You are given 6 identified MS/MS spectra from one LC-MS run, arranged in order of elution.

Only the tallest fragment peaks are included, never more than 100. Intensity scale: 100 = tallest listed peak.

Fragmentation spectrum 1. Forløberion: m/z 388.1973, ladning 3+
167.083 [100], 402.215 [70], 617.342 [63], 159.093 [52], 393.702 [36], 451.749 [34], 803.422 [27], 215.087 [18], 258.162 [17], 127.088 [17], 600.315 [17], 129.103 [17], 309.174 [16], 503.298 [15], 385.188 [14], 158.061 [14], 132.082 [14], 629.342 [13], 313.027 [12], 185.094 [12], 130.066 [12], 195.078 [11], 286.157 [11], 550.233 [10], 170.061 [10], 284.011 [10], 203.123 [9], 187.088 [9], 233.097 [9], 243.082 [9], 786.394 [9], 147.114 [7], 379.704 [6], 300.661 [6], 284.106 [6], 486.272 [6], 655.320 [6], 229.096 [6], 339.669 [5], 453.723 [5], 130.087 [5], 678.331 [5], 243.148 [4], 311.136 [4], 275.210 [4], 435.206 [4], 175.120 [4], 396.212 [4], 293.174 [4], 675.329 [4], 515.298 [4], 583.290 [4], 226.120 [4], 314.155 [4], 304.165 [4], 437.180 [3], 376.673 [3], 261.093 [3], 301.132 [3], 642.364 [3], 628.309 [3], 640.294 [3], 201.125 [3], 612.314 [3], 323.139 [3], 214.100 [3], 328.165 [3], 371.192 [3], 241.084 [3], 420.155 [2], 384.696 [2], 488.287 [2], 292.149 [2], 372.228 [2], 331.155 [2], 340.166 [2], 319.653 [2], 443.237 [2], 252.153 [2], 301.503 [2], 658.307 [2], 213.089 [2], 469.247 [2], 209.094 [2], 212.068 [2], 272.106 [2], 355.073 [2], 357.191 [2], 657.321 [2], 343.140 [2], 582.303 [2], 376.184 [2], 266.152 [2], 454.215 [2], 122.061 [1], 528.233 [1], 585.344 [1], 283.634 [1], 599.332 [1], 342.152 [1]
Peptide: EMVWNNNKK [99%]
Molecular formula: C50H79N15O15S
Mass error: +8.6 ppm
Source protein: Cilia- and flagella-associated protein 45 (CFAP45, Q9UL16)
Residues: 153-161
Precursor neutral mass: 1161.570 Da
Assigned peaks: 402.215 = y6++, 617.342 = y5, 159.093 = immonium W, 393.702 = y6-NH3++, 451.749 = y7++, 803.422 = y6, 258.162 = int VW-CO, 600.315 = y5-NH3, 129.103 = y1-H2O, 309.174 = y5++, 503.298 = y4, 286.157 = int VW, 233.097 = a2, 243.082 = b2-H2O, 786.394 = y6-NH3, 147.114 = y1, 300.661 = y5-NH3++, 486.272 = y4-NH3, 229.096 = int NN, 130.087 = y1-NH3, 243.148 = int NK, 275.210 = y2, 261.093 = b2, 301.132 = int WN, 372.228 = y3-NH3, 443.237 = y7-NH3++, 252.153 = y4++, 301.503 = y7+++, 357.191 = int NNK, 343.140 = int NNN, 528.233 = b4-H2O, 342.152 = b3-H2O

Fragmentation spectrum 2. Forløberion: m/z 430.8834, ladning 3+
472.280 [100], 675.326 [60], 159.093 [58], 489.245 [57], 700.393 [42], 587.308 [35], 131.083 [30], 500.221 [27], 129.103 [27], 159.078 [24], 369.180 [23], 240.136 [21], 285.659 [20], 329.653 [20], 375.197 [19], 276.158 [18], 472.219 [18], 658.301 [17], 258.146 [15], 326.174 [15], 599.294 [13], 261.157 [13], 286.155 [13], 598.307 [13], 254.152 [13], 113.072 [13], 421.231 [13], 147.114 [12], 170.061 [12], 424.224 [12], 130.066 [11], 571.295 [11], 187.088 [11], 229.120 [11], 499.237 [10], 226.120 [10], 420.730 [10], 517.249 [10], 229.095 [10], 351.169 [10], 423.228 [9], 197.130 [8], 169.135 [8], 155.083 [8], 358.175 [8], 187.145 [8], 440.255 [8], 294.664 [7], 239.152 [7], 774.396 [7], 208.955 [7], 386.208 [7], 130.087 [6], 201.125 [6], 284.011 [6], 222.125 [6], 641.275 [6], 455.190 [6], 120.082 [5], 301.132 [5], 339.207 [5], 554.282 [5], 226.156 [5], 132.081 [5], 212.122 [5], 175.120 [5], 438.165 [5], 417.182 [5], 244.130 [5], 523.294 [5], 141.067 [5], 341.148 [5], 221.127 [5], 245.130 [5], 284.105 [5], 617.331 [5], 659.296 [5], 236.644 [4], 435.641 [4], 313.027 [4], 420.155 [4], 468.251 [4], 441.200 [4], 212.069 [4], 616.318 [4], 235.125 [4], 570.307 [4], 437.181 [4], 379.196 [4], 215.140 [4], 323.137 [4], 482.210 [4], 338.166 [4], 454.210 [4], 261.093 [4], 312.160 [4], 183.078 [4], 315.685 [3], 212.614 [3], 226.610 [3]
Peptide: QKEMVWNNNK [99%]
Molecular formula: C55H87N17O17S
Mass error: +7.5 ppm
Source protein: Cilia- and flagella-associated protein 45 (CFAP45, Q9UL16)
Residues: 151-160
Precursor neutral mass: 1289.628 Da
Assigned peaks: 675.326 = y5, 159.093 = immonium W, 489.245 = y4, 131.083 = y2++, 500.221 = b4-NH3, 129.103 = y1-H2O, 369.180 = b3-NH3, 240.136 = b2-NH3, 329.653 = y5-NH3++, 375.197 = y3, 472.219 = y4-NH3, 658.301 = y5-NH3, 599.294 = b5-NH3, 261.157 = y2, 598.307 = b5-H2O, 147.114 = y1, 499.237 = b4-H2O, 517.249 = b4, 358.175 = y3-NH3, 239.152 = b2-H2O, 774.396 = y6, 386.208 = b3, 130.087 = y1-NH3, 120.082 = b2-H2O++, 244.130 = y2-NH3, 245.130 = y4++, 616.318 = b5, 338.166 = y5++

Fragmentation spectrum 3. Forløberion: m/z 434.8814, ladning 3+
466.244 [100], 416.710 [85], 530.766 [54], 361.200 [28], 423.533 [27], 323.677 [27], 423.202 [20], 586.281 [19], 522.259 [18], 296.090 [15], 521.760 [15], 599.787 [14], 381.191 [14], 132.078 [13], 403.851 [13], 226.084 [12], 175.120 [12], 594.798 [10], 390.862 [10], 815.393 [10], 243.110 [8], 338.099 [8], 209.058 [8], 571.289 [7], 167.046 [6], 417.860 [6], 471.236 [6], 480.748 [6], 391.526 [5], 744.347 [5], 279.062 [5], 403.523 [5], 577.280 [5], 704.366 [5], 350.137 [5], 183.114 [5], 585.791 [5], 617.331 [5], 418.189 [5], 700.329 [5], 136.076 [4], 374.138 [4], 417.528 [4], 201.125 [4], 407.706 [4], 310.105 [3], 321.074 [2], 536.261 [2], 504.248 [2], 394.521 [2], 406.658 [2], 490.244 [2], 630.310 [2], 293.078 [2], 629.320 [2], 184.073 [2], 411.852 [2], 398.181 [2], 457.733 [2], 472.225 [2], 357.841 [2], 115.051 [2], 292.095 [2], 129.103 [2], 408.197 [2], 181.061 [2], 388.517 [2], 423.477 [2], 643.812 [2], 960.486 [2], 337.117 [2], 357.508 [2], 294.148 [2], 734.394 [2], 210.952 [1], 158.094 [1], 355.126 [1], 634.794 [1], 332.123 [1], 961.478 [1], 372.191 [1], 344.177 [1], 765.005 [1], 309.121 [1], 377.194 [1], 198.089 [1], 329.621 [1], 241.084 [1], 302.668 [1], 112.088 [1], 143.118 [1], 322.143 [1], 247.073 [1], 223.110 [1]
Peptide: NQEVADREWR [99%]
Molecular formula: C54H83N19O19
Mass error: +8.5 ppm
Source protein: Cilia- and flagella-associated protein 45 (CFAP45, Q9UL16)
Residues: 394-403
Precursor neutral mass: 1301.622 Da
Assigned peaks: 466.244 = y7++, 416.710 = y6++, 530.766 = y8++, 361.200 = y2, 323.677 = y4++, 586.281 = y9-NH3++, 522.259 = y8-H2O++ M+1, 521.760 = y8-H2O++, 381.191 = y5++, 226.084 = b2-NH3, 175.120 = y1, 594.798 = y9++, 815.393 = y6-NH3, 243.110 = b2, 744.347 = y5-NH3, 585.791 = y9-H2O++, 407.706 = y6-H2O++, 490.244 = y3, 629.320 = y4-NH3, 457.733 = y7-NH3++, 408.197 = y6-NH3++, 158.094 = y1-NH3, 355.126 = b3-NH3, 344.177 = y2-NH3, 112.088 = immonium R-NH3

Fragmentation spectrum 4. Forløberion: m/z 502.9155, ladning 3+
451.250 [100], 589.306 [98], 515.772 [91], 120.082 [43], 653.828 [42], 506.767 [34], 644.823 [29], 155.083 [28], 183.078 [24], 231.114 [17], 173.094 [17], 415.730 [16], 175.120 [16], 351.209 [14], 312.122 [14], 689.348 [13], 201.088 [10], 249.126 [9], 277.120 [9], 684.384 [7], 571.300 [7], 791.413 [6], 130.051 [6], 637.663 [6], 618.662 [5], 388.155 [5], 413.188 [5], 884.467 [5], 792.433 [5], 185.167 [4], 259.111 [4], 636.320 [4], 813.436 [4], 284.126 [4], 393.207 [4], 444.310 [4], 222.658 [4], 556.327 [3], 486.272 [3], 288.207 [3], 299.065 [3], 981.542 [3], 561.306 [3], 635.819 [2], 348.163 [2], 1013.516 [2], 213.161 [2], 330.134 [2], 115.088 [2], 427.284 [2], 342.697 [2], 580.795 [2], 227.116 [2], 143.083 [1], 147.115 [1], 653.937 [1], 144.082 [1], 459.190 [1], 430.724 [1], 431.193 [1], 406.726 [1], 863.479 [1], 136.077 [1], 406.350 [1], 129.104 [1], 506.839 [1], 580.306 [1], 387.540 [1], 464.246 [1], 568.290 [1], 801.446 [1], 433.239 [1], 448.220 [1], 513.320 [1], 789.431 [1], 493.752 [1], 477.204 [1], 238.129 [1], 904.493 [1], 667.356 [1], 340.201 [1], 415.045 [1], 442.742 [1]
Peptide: EAEFEAEQERIR [99%]
Molecular formula: C63H99N19O24
Mass error: +9.0 ppm
Source protein: Cilia- and flagella-associated protein 45 (CFAP45, Q9UL16)
Residues: 351-362
Precursor neutral mass: 1505.725 Da
Assigned peaks: 451.250 = y7++, 589.306 = y9++, 515.772 = y8++, 120.082 = immonium F, 653.828 = y10++, 506.767 = y8-H2O++, 644.823 = y10-H2O++, 183.078 = b2-H2O, 173.094 = a2, 415.730 = y6++, 175.120 = y1, 351.209 = y5++, 312.122 = b3-H2O, 689.348 = y11++, 201.088 = b2, 249.126 = int EF-CO, 277.120 = int EF, 684.384 = y5-NH3, 884.467 = y7-NH3, 259.111 = int EF-H2O, 813.436 = y6-NH3, 393.207 = y9+++, 444.310 = y3, 222.658 = y3++, 556.327 = y4-NH3, 288.207 = y2, 1013.516 = y8-NH3, 330.134 = b3, 427.284 = y3-NH3, 342.697 = y5-NH3++, 580.795 = y9-NH3++, 459.190 = b4-H2O, 406.726 = y6-H2O++, 580.306 = y9-H2O++, 477.204 = b4, 442.742 = y7-NH3++

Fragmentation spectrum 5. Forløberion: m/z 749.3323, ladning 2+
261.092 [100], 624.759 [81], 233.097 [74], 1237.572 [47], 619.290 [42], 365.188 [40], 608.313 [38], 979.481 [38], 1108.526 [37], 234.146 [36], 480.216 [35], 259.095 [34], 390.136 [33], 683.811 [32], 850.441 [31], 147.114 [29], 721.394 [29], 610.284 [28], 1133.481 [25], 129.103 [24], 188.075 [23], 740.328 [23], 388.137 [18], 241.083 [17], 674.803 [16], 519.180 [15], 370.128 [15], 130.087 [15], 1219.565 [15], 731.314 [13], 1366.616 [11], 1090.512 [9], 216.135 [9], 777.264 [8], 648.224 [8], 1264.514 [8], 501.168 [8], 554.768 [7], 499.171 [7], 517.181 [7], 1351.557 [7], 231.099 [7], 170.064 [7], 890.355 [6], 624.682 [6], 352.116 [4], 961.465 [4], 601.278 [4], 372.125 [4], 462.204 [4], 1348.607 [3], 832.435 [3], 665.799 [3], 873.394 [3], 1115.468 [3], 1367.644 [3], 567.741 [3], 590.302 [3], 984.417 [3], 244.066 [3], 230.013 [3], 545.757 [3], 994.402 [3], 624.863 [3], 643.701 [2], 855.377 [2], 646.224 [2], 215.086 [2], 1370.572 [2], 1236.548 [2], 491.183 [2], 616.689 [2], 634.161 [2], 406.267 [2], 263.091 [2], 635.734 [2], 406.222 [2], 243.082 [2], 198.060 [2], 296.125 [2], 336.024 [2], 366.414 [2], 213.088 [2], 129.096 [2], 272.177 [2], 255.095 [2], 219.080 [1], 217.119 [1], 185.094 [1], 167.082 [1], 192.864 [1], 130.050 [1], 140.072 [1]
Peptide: MEQ(deam)EEELKDMSK [99%]
Molecular formula: C60H100N14O26S2
Mass error: +8.4 ppm
Source protein: Cilia- and flagella-associated protein 45 (CFAP45, Q9UL16)
Residues: 185-196
Precursor neutral mass: 1496.650 Da
Assigned peaks: 261.092 = b2, 233.097 = a2, 1237.572 = y10, 619.290 = y10++, 365.188 = y3, 608.313 = y5, 979.481 = y8, 1108.526 = y9, 234.146 = y2, 480.216 = y4, 259.095 = int EQ(deam), 390.136 = b3, 683.811 = y11++, 850.441 = y7, 147.114 = y1, 721.394 = y6, 610.284 = y10-H2O++, 1133.481 = b9, 129.103 = y1-H2O, 740.328 = prec-H2O++, 388.137 = int EQ(deam)E, 241.083 = int EQ(deam)-H2O, 674.803 = y11-H2O++, 519.180 = b4, 370.128 = int EQ(deam)E-H2O, 130.087 = y1-NH3, 1219.565 = y10-H2O, 1366.616 = y11, 1090.512 = y9-H2O, 216.135 = y2-H2O, 777.264 = b6, 648.224 = b5, 1264.514 = b10, 501.168 = b4-H2O, 554.768 = y9++, 517.181 = int EQ(deam)EE, 1351.557 = b11, 231.099 = int EQ(deam)-CO, 890.355 = b7, 961.465 = y8-H2O, 372.125 = b3-H2O, 462.204 = y4-H2O, 1348.607 = y11-H2O, 832.435 = y7-H2O, 1115.468 = b9-H2O, 590.302 = y5-H2O, 545.757 = y9-H2O++, 491.183 = a4, 243.082 = b2-H2O, 219.080 = int MS, 217.119 = y2-NH3

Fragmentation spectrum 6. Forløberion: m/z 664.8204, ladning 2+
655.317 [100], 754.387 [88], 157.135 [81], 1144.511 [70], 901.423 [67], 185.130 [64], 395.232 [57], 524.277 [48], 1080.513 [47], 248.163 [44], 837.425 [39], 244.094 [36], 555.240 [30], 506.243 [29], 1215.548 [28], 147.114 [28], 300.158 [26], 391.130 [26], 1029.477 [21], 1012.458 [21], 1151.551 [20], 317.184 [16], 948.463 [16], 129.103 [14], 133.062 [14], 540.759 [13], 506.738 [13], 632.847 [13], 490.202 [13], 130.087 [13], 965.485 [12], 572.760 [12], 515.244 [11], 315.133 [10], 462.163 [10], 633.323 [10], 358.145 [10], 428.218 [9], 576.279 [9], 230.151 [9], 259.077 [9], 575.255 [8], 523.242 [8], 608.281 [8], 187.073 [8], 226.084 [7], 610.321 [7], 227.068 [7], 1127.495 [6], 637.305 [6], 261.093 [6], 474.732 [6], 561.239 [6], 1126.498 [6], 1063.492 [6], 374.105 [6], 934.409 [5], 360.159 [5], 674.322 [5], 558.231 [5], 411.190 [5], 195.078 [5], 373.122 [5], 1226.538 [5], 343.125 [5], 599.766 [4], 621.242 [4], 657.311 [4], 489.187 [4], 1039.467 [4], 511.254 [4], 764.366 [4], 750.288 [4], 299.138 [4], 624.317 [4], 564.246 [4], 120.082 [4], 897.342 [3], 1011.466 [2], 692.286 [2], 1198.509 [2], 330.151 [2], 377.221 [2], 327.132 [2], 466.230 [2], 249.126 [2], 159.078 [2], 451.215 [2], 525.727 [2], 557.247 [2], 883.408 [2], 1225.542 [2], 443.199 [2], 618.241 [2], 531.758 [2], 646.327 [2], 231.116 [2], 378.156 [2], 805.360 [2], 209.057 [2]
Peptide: LADQM(ox)VMEFTK [99%]
Molecular formula: C57H93N13O19S2
Mass error: +8.3 ppm
Source protein: Cilia- and flagella-associated protein 45 (CFAP45, Q9UL16)
Residues: 335-345
Precursor neutral mass: 1327.626 Da
Assigned peaks: 655.317 = y5, 754.387 = y6, 157.135 = a2, 1144.511 = y9, 901.423 = y7, 185.130 = b2, 395.232 = y3, 524.277 = y4, 1080.513 = y9-CH4SO, 248.163 = y2, 837.425 = y7-CH4SO, 244.094 = int DQ, 506.243 = y8-H2O++, 1215.548 = y10, 147.114 = y1, 300.158 = b3, 391.130 = int DQM(ox), 1029.477 = y8, 1012.458 = y8-NH3, 1151.551 = y10-CH4SO, 129.103 = y1-H2O, 540.759 = y9-CH4SO++, 490.202 = int DQM(ox)V, 130.087 = y1-NH3, 965.485 = y8-CH4SO, 572.760 = y9++, 515.244 = y8++, 315.133 = int ADQ, 428.218 = b4, 576.279 = y10-CH4SO++, 230.151 = y2-H2O, 575.255 = b5, 608.281 = y10++, 187.073 = int AD, 610.321 = b6-CH4SO, 1127.495 = y9-H2O M+1, 637.305 = y5-H2O, 261.093 = int ME, 1126.498 = y9-H2O, 934.409 = b8, 360.159 = int VME, 674.322 = b6, 558.231 = b5-NH3, 411.190 = b4-NH3, 599.766 = y10-NH3++, 511.254 = b5-CH4SO, 564.246 = y9-NH3++, 120.082 = immonium F, 1011.466 = y8-H2O, 377.221 = y3-H2O, 249.126 = int FT, 159.078 = int AD-CO, 451.215 = y7++, 557.247 = b5-H2O, 883.408 = y7-H2O, 646.327 = a6, 231.116 = int VM, 378.156 = int M(ox)VM, 805.360 = b7

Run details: Sample species: Homo sapiens. Digestion of the proteins employed trypsin. Which fragmentation method? HCD.